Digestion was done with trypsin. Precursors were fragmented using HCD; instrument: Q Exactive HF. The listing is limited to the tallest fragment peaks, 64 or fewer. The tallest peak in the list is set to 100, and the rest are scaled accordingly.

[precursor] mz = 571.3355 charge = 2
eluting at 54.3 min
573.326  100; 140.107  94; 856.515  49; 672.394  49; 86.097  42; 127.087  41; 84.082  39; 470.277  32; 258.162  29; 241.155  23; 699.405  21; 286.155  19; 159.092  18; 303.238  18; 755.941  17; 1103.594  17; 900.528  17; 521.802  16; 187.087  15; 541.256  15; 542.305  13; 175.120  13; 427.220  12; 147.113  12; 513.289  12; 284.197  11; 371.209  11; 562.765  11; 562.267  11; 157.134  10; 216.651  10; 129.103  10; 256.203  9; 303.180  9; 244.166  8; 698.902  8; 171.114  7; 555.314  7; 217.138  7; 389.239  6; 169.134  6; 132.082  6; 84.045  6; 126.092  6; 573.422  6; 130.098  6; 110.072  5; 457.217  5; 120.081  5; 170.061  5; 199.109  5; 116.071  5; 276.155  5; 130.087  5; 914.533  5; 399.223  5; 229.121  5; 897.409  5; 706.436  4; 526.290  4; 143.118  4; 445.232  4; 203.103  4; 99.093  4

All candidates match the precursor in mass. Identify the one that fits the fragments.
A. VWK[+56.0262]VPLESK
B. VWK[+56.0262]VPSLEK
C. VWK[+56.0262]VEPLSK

The answer is VWK[+56.0262]VPSLEK, option B.

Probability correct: 0.90
Ion assignments: imm E-H2O at 84.045; imm K-NH3 at 84.082; imm L/I at 86.097; y1-H2O at 129.103; y1-NH3 at 130.087; y1 at 147.113; imm W at 159.092; internal K[+56.0262]V-CO at 256.203; a2 at 258.162; y2 at 276.155; internal K[+56.0262]V at 284.197; b2 at 286.155; internal WK[+56.0262] at 371.209; y3 at 389.239; internal PSLE at 427.220; b3 at 470.277; y8-NH3(2+) at 513.289; y8(2+) at 521.802; y5-H2O at 555.314; y5 at 573.326; y6 at 672.394; y7 at 856.515